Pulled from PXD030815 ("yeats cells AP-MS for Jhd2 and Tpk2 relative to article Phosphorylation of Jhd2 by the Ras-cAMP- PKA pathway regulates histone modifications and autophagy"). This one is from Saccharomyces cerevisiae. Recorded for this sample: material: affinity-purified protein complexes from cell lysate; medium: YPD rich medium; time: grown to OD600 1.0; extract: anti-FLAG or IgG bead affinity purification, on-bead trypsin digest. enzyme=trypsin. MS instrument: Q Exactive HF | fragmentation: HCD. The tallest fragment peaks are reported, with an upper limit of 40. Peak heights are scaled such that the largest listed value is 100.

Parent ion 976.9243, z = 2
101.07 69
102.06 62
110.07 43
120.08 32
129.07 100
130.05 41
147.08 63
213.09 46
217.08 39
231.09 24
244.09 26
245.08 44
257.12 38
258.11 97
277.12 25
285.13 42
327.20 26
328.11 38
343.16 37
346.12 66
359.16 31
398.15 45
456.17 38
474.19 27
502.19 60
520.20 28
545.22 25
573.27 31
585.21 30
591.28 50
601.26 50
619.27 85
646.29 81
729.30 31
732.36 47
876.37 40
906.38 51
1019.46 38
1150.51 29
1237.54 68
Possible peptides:
* GAETDELSMIMEHFSQQ, probability 99%
Calculated mass: 1951.8292 Da | Precursor mass error: +2.5 ppm | Matched intensity: 68% | Bond coverage: 10 of 16 | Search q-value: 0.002 | Taxon: Saccharomyces cerevisiae | Precursor neutral mass: 1951.834 Da | Peptide ends: one end was not made by the enzyme | Order not shown by the fragments: G1-A2, E6-L7, M11-E12, H13-Q16
Annotation: y1 147.08 | y5 646.29 | y7 906.38 | y8 1019.46 | y9 1150.51 | y10 1237.54 | y10++ 619.27 | b2 129.07 | b3 258.11 | b4 359.16 | b5 474.19 | y1-NH3 130.05 | b5-H2O 456.17 | a2 101.07 | int. TD 217.08 | int. DE 245.08 | int. HF 285.13 | int. ETD-H2O 328.11 | int. ETD 346.12 | int. MEH 398.15 | int. MEHF 545.22 | Imm-E 102.06 | Imm-H 110.07 | Imm-F 120.08